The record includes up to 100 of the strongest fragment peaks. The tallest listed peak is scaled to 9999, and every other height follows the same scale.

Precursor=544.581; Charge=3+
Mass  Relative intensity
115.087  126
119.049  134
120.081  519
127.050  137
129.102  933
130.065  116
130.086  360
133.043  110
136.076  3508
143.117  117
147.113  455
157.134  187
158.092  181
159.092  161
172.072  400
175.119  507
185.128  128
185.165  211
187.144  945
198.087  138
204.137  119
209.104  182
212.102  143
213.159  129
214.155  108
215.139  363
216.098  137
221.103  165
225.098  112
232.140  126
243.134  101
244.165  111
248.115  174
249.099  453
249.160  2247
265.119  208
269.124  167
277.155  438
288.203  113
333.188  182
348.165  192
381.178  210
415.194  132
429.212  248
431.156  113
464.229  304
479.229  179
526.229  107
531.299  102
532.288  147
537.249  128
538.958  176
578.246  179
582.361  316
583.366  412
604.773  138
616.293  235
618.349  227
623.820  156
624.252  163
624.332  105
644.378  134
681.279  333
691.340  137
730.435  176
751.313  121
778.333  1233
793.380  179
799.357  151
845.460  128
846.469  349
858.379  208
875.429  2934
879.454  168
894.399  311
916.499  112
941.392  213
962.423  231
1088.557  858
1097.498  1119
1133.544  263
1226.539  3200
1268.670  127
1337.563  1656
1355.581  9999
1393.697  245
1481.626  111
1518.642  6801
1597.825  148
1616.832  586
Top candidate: LYEERYPGC[Carbamidomethyl]MTGR - firm
Calculated mass: 1630.7232 Da
Bond coverage: 11 of 12
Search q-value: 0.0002
Source protein: phosphoenolpyruvate carboxykinase (GTP) (NEMVEDRAFT_v1g166166, A7S416)
Position in protein: 117-129
Protein's organism: Nematostella vectensis
Precursor neutral mass: 1630.721 Da
Residues whose order the peaks leave open: G8-C9
Ion assignments: y1 = 175.119, y2 = 232.140, y3 = 333.188, y4 = 464.229, y6 = 681.279, y7 = 778.333, y8 = 941.392, y9 = 1097.498, y10 = 1226.539, y11 = 1355.581, y12 = 1518.642, b2 = 277.155, b5 = 691.340, y1-NH3 = 158.092, y10-H2O++ = 604.773, y11-H2O = 1337.563, y12-NH3++ = 751.313, a2 = 249.160, EER internal = 415.194, immonium C(cam) = 133.043, immonium Y = 136.076

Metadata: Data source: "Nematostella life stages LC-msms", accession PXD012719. In terms of species, the sample is from Nematostella vectensis. Proteolysis was carried out with trypsin. Source instrument: Q Exactive. Note that fragments of known charge are reported as if singly charged.